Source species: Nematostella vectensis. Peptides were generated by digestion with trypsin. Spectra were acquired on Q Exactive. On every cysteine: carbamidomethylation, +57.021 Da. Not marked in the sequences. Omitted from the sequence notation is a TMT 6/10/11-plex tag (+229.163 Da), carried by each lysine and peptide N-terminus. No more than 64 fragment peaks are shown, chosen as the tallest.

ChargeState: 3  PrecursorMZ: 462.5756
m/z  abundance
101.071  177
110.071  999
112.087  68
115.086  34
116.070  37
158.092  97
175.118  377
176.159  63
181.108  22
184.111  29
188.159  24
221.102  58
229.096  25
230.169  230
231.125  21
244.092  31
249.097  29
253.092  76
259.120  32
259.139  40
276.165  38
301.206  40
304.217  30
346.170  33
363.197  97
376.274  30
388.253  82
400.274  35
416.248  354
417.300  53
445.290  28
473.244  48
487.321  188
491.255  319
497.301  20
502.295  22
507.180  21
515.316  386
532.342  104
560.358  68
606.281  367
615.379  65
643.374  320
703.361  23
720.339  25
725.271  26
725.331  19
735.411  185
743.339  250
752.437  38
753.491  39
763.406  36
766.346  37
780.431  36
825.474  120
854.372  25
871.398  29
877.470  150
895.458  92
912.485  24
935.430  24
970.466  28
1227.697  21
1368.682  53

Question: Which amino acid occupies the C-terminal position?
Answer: R = arginine.

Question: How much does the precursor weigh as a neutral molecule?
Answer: 1384.705 Da [(m/z − 1.00728) × 3].

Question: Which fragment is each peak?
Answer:
- 175.118: y_1 +R
- 276.165: y_2 +T
- 363.197: y_3 +S
- 491.255: y_4 +Q
- 606.281: y_5 +D
- 743.339: y_6 +H
- 871.398: y_7 +Q
- 970.466: y_8 +V
- 416.248: b_1 +W
- 515.316: b_2 +V
- 643.374: b_3 +Q
- 780.431: b_4 +H
- 895.458: b_5 +D
- 158.092: y_1-NH3
- 259.139: y_2-NH3
- 346.170: y_3-NH3
- 473.244: y_4-H2O
- 725.331: y_6-H2O
- 854.372: y_7-NH3
- 497.301: b_2-H2O
- 763.406: b_4-NH3
- 388.253: a_1
- 487.321: a_2
- 615.379: a_3
- 752.437: a_4
- 244.092: internal DQ
- 253.092: internal HD
- 101.071: immonium Q
- 110.071: immonium H
- 112.087: immonium R-NH3
- 230.169: intact tag

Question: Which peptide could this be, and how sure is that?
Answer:
1. WVQHDQSTR (almost certain)

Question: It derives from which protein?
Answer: BTB domain-containing protein (NEMVEDRAFT_v1g161461, A7RQ26), residues 177 to 185.

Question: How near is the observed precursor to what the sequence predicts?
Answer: That is an error of -0.1 ppm, since the calculated m/z is 462.5756.

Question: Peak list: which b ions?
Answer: b1, b2, b3, b4 and b5.

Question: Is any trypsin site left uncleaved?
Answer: No.